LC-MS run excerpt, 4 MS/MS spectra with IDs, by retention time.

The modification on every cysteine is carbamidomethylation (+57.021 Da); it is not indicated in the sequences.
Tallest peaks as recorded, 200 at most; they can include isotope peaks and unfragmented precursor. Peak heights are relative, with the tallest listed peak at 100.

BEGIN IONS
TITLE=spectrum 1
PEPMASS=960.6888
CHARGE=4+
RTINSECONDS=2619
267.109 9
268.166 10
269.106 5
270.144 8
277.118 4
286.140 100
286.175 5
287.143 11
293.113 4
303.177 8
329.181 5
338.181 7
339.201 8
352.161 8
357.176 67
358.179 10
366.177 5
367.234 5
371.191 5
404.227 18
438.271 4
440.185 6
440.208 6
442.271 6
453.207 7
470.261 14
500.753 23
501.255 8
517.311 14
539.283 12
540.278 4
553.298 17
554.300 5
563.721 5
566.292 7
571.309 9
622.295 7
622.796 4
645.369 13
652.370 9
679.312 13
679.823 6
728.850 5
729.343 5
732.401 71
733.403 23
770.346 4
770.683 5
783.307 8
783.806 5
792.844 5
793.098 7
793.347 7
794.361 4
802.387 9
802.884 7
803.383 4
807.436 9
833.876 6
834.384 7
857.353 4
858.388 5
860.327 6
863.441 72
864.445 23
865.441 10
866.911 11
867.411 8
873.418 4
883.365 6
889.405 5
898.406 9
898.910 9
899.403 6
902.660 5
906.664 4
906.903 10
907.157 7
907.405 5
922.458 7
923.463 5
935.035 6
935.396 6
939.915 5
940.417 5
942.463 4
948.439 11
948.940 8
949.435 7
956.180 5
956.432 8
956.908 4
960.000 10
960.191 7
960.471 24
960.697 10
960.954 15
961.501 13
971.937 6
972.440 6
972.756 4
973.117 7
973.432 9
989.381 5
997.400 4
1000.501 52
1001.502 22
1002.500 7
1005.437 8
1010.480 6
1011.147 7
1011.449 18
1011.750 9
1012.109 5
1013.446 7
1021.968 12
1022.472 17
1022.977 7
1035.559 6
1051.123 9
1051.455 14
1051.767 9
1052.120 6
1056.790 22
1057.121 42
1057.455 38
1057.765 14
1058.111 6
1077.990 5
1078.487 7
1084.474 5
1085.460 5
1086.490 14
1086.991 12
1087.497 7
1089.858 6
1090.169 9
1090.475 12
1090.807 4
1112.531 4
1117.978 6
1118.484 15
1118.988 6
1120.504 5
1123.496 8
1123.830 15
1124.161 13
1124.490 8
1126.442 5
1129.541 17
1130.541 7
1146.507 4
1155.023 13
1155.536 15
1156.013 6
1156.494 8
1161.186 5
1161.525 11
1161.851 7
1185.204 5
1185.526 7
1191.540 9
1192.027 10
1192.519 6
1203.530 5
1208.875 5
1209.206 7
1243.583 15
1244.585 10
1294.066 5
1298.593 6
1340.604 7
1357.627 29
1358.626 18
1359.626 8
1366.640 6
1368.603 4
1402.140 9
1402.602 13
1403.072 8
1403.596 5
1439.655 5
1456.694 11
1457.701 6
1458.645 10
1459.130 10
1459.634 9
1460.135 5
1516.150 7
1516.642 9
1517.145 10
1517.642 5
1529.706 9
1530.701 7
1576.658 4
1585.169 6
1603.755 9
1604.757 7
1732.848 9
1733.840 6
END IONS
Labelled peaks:
HE internal	267.109
ALT-H2O internal	268.166
HM internal	269.106
EF internal	277.118
b3	286.140
ALT internal	286.175
b3 13C	287.143
YE internal	293.113
y2	303.177
a4	329.181
TVH internal	338.181
VHD internal	352.161
b4	357.176
b4 13C	358.179
HDL internal	366.177
y3	404.227
EFY internal	440.185
TVHD internal	453.207
b5	470.261
y8++	500.753
y8++ 13C	501.255
y4	517.311
b6-H2O	553.298
b6-H2O 13C	554.300
b6	571.309
y10++	622.295
y10++ 13C	622.796
y5	645.369
b7-H2O	652.370
y11++	679.312
y12++	728.850
y6	732.401
y6 13C	733.403
y18+++	770.346
y18+++ 13C	770.683
y13++	802.387
y13++ 13C	802.884
y13++ 13C2	803.383
b8	807.436
b15++	833.876
b15++ 13C	834.384
y14-NH3++	858.388
y7	863.441
y7 13C	864.445
y7 13C2	865.441
y14++	866.911
y14++ 13C	867.411
b16-H2O++	889.405
b16++	898.406
b16++ 13C	898.910
y30++++	906.664
b9	922.458
b9 13C	923.463
y15-NH3++	939.915
y15-NH3++ 13C	940.417
y15++	948.439
y15++ 13C	948.940
y15++ 13C2	949.435
precursor++++	960.191
b17++	971.937
b17++ 13C	972.440
y23+++	972.756
y8	1000.501
y8 13C	1001.502
y8 13C2	1002.500
y16++	1021.968
y16++ 13C	1022.472
y16++ 13C2	1022.977
y25+++	1056.790
y25+++ 13C	1057.121
y25+++ 13C2	1057.455
y17-NH3++	1077.990
y17-NH3++ 13C	1078.487
y17++	1086.490
y17++ 13C	1086.991
y17++ 13C2	1087.497
y27+++	1123.496
y27+++ 13C	1123.830
y27+++ 13C2	1124.161
y27+++ 13C3	1124.490
y9	1129.541
y9 13C	1130.541
y18-NH3++	1146.507
y18++	1155.023
y28+++	1161.186
y28+++ 13C	1161.525
y28+++ 13C2	1161.851
b20++	1191.540
y10	1243.583
y10 13C	1244.585
y11-NH3	1340.604
y11	1357.627
y11 13C	1358.626
y11 13C2	1359.626
b13	1366.640
y12-NH3	1439.655
y12	1456.694
y12 13C	1457.701
y23++	1458.645
y24++	1516.150
y24++ 13C	1516.642
y24++ 13C2	1517.145
y24++ 13C3	1517.642
b14	1529.706
b14 13C	1530.701
y13	1603.755
y13 13C	1604.757
Matches:
1. DVAALTVHDLGCNYHEFYEFVNNEHMSQLTQR via the M+2 peak [probable]

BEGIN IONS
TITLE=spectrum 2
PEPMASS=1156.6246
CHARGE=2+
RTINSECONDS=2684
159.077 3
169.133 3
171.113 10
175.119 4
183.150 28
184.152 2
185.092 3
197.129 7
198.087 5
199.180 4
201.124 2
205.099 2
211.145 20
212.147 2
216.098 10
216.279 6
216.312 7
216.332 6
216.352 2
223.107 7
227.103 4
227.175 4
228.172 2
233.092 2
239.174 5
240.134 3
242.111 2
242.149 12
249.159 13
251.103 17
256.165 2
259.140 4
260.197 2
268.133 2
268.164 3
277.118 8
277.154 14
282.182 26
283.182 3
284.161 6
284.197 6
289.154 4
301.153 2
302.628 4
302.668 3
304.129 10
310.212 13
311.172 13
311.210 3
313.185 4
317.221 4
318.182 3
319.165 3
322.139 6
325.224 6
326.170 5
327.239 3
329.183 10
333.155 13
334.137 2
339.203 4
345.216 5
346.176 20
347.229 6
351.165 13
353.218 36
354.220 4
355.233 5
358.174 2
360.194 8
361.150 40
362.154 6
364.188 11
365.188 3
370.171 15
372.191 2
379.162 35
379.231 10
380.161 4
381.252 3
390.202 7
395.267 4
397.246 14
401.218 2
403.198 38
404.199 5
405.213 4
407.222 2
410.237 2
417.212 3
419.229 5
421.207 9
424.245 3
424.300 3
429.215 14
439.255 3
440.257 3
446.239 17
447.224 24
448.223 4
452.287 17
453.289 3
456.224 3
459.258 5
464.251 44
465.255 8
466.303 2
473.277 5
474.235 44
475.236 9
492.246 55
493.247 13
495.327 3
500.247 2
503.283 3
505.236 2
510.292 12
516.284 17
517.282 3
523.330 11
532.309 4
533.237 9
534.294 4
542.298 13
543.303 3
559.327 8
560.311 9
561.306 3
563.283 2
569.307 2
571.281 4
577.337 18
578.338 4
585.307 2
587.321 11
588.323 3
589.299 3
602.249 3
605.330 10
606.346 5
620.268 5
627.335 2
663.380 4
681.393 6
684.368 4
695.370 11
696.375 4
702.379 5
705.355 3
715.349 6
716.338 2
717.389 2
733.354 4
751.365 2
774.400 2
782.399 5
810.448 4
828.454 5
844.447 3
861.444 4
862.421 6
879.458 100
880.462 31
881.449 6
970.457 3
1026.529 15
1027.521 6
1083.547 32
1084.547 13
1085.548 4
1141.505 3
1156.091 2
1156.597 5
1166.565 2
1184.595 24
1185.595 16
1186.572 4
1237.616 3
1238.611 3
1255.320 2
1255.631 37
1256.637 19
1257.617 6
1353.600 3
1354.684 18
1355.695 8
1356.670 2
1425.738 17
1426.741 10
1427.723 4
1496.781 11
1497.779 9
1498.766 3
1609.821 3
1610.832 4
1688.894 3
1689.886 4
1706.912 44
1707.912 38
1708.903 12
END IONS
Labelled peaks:
b2	171.113
GAS-H2O internal	198.087
GAS internal	216.098
PSG internal	242.111
b3	242.149
IAA internal	256.165
y2	260.197
PIA internal	282.182
ASY-H2O internal	304.129
b4-H2O	311.172
AAVA internal	313.185
ASY internal	322.139
b4	329.183
SYI-H2O internal	346.176
y3	347.229
PIAA internal	353.218
PIAA internal 13C	354.220
IAAV internal	355.233
QYS-H2O internal	361.150
QYS-H2O internal 13C	362.154
SYI internal	364.188
SYI internal 13C	365.188
PSGQ internal	370.171
QYS internal	379.162
QYS internal 13C	380.161
IPIA internal	395.267
TGFP internal	403.198
TGFP internal 13C	404.199
PIAAV internal	452.287
PIAAV internal 13C	453.289
a5	464.251
a5 13C	465.255
b5-H2O	474.235
b5-H2O 13C	475.236
b5	492.246
b5 13C	493.247
y4	510.292
PSGQY internal	533.237
a6	577.337
a6 13C	578.338
b6-H2O	587.321
b6-H2O 13C	588.323
b6	605.330
PSGQYS internal	620.268
b7-H2O	684.368
y6	695.370
y6 13C	696.375
b7	702.379
y7	782.399
y8-H2O	861.444
y8	879.458
y8 13C	880.462
y9	1026.529
y10	1083.547
y10 13C	1084.547
y10 13C2	1085.548
y11	1184.595
y11 13C	1185.595
y12-H2O	1237.616
y12-NH3	1238.611
y12	1255.631
y12 13C	1256.637
y14	1425.738
y14 13C	1426.741
y15	1496.781
y15 13C	1497.779
y17-H2O	1688.894
y17-NH3	1689.886
y17	1706.912
y17 13C	1707.912
y17 13C2	1708.903
Matches:
1. IGASYIPIAAVATGFPSGQYSLK via the M+1 peak [secure]

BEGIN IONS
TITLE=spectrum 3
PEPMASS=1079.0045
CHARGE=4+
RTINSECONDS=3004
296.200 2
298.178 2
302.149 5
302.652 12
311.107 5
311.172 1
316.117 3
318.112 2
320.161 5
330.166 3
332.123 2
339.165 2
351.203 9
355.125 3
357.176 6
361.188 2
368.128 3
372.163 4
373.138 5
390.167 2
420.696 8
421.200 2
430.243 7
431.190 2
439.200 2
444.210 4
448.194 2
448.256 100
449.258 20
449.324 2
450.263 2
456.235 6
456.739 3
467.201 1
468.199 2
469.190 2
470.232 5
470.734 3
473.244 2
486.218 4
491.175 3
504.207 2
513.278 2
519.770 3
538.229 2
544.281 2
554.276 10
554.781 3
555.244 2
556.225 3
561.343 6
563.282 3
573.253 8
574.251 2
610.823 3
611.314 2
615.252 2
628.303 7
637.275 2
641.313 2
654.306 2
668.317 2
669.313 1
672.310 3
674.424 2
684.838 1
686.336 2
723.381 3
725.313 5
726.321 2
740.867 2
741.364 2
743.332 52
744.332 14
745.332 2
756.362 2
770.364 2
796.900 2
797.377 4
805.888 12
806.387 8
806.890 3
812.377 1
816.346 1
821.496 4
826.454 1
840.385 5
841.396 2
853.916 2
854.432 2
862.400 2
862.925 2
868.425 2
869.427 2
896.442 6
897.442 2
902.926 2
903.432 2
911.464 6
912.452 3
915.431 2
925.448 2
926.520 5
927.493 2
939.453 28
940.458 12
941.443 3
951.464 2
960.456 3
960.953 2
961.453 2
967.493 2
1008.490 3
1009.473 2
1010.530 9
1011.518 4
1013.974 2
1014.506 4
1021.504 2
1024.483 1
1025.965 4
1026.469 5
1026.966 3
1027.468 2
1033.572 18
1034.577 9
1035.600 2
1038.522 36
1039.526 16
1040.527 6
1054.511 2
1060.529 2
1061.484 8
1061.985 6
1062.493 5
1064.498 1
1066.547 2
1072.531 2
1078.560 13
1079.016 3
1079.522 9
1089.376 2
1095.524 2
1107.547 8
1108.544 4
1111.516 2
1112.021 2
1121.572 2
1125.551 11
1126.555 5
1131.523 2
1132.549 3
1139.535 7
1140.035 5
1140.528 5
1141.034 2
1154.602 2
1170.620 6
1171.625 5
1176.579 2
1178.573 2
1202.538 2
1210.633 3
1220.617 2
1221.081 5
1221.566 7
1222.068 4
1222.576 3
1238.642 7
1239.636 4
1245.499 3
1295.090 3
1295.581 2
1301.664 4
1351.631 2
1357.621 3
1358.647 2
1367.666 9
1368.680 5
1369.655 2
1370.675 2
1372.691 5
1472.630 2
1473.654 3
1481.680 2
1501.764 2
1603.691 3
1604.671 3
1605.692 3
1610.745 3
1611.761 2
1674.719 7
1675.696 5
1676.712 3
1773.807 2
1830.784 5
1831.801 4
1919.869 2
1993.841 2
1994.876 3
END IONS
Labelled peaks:
PVV internal	296.200
PFG internal	302.149
M[Oxidation]Y internal	311.107
AMD internal	318.112
YGV internal	320.161
SLE internal	330.166
LEN-H2O internal	339.165
y3	351.203
ENE-H2O internal	355.125
LEN internal	357.176
M[Oxidation]YG internal	368.128
b7++	372.163
ENE internal	373.138
ELM[Oxidation] internal	390.167
b8++	420.696
b8++ 13C	421.200
y4-H2O	430.243
SLEN internal	444.210
y4	448.256
y4 13C	449.258
y4 13C2	450.263
EAMH internal	469.190
b9++	470.232
b9++ 13C	470.734
LENE internal	486.218
b5	513.278
b10++	519.770
b11-H2O++	554.276
b11-H2O++ 13C	554.781
y5	561.343
b11++	563.282
b12-H2O++	610.823
b12-NH3++	611.314
b6	628.303
y6	674.424
b7-H2O	725.313
b7-H2O 13C	726.321
b7	743.332
b7 13C	744.332
b7 13C2	745.332
b15-NH3++	797.377
b15++	805.888
b15++ 13C	806.387
b15++ 13C2	806.890
y7	821.496
b8	840.385
b16-NH3++	853.916
y16++	902.926
y16++ 13C	903.432
a9	911.464
b9	939.453
b9 13C	940.458
y17++	960.456
y17++ 13C	960.953
y17++ 13C2	961.453
b18-H2O++	1008.490
a10	1010.530
b10-NH3	1021.504
y18++	1025.965
y18++ 13C	1026.469
y18++ 13C2	1026.966
y18++ 13C3	1027.468
y9	1033.572
y9 13C	1034.577
b10	1038.522
b10 13C	1039.526
b10 13C2	1040.527
y19++	1061.484
y19++ 13C	1061.985
y19++ 13C2	1062.493
b20++	1095.524
b11-H2O	1107.547
b11-H2O 13C	1108.544
b11	1125.551
b11 13C	1126.555
y21++	1139.535
y21++ 13C	1140.035
y21++ 13C2	1140.528
y21++ 13C3	1141.034
y10	1170.620
y10 13C	1171.625
b12-H2O	1220.617
y22++	1221.081
b12	1238.642
b12 13C	1239.636
y11	1301.664
b13	1367.666
b13 13C	1368.680
y12	1372.691
y13	1501.764
b15	1610.745
b15 13C	1611.761
y17	1919.869
Matches:
1. AGIRDDDPVVSLENELM[Oxidation]YGVAMDTSDEAMHPDFLIPFGK via the M+2 peak [probable]

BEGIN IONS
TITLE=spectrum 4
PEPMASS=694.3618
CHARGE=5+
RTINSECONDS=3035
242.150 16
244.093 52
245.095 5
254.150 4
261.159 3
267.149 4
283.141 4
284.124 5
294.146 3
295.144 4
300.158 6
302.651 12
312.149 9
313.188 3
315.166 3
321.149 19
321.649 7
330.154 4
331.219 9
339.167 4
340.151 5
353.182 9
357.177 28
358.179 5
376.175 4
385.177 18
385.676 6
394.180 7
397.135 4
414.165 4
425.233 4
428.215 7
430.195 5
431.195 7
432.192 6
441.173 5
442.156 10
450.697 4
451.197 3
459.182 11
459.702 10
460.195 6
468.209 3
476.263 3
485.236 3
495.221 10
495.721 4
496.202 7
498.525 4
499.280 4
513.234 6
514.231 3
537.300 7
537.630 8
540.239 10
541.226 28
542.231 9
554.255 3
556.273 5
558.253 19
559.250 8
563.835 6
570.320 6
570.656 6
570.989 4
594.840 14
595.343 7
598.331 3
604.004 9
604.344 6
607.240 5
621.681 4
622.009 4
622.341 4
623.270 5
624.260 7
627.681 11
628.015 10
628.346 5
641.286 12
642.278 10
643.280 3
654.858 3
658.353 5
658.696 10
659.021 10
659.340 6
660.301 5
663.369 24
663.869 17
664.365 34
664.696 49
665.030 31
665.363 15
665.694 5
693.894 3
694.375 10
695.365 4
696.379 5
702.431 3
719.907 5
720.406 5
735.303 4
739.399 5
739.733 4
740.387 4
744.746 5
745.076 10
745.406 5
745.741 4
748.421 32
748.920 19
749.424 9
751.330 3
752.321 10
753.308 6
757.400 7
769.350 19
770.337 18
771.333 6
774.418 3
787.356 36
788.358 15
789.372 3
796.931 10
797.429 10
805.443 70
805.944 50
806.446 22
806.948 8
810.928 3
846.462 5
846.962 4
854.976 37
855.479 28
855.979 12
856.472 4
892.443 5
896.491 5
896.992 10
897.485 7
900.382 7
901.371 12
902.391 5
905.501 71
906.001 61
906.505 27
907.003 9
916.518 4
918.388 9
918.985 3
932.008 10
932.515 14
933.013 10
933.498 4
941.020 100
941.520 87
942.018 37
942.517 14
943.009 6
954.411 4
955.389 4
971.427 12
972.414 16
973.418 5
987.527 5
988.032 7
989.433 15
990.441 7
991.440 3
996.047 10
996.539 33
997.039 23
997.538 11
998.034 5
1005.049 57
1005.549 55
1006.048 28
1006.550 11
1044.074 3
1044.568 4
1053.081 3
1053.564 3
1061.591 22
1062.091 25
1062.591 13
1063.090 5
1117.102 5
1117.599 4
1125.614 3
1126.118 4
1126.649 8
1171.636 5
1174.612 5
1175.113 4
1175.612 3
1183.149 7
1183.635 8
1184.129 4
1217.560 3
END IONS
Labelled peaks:
QL internal	242.150
DQ internal	244.093
DQ internal 13C	245.095
AID internal	300.158
LQA internal	313.188
NVT internal	315.166
y2	331.219
IDQ internal	357.177
IDQ internal 13C	358.179
AIDQ internal	428.215
TDNV internal	430.195
MAID internal	431.195
TQMA internal	432.192
b4-H2O	441.173
b4-NH3	442.156
b4	459.182
DQLQ internal	485.236
y13+++	499.280
y14+++	537.300
y14+++ 13C	537.630
b5-H2O	540.239
b5-NH3	541.226
b5-NH3 13C	542.231
b5	558.253
y15+++	570.320
y15+++ 13C	570.656
y15+++ 13C2	570.989
y10++	594.840
y10++ 13C	595.343
y16+++	604.004
y16+++ 13C	604.344
y17+++	627.681
y17+++ 13C	628.015
y17+++ 13C2	628.346
b6-H2O	641.286
b6-NH3	642.278
b6-NH3 13C	643.280
y11-NH3++	654.858
y11++	663.369
y11++ 13C	663.869
y12++	719.907
y12++ 13C	720.406
y13++	748.421
y13++ 13C	748.920
y13++ 13C2	749.424
y6-NH3	757.400
b7-H2O	769.350
b7-NH3	770.337
b7-NH3 13C	771.333
y6	774.418
b7	787.356
b7 13C	788.358
y14-NH3++	796.931
y14-NH3++ 13C	797.429
y14++	805.443
y14++ 13C	805.944
y14++ 13C2	806.446
y14++ 13C3	806.948
y15-NH3++	846.462
y15-NH3++ 13C	846.962
y15++	854.976
y15++ 13C	855.479
y15++ 13C2	855.979
y16-H2O++	896.491
y16-NH3++	896.992
y16-NH3++ 13C	897.485
b8-H2O	900.382
b8-NH3	901.371
y16++	905.501
y16++ 13C	906.001
y16++ 13C2	906.505
y16++ 13C3	907.003
y17-H2O++	932.008
y17-NH3++	932.515
y17-NH3++ 13C	933.013
y17++	941.020
y17++ 13C	941.520
y17++ 13C2	942.018
y17++ 13C3	942.517
b9-H2O	971.427
b9-NH3	972.414
b9-NH3 13C	973.418
b9	989.433
b9 13C	990.441
b9 13C2	991.440
y18-H2O++	996.047
y18-NH3++	996.539
y18-NH3++ 13C	997.039
y18-NH3++ 13C2	997.538
y18-NH3++ 13C3	998.034
y18++	1005.049
y18++ 13C	1005.549
y18++ 13C2	1006.048
y18++ 13C3	1006.550
y19-NH3++	1053.081
y19++	1061.591
y19++ 13C	1062.091
y19++ 13C2	1062.591
y19++ 13C3	1063.090
y20-NH3++	1117.102
y20-NH3++ 13C	1117.599
y20++	1125.614
y20++ 13C	1126.118
y10-NH3	1171.636
y21-NH3++	1174.612
y21-NH3++ 13C	1175.113
y21-NH3++ 13C2	1175.612
Matches:
1. QTDNVTQMAIDQLQATVNGLHSTLLSLNERR via the M+1 peak [secure]

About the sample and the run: The origin of the sample is Echinococcus multilocularis. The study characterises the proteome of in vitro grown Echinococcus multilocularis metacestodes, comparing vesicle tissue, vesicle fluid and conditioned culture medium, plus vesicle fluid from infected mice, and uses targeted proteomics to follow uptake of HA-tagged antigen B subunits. Experimental condition: material: metacestode vesicle tissue; method: nanoLC C18, Q Exactive, data-dependent label-free. Peptides were generated by digestion with trypsin. Fragmented by HCD.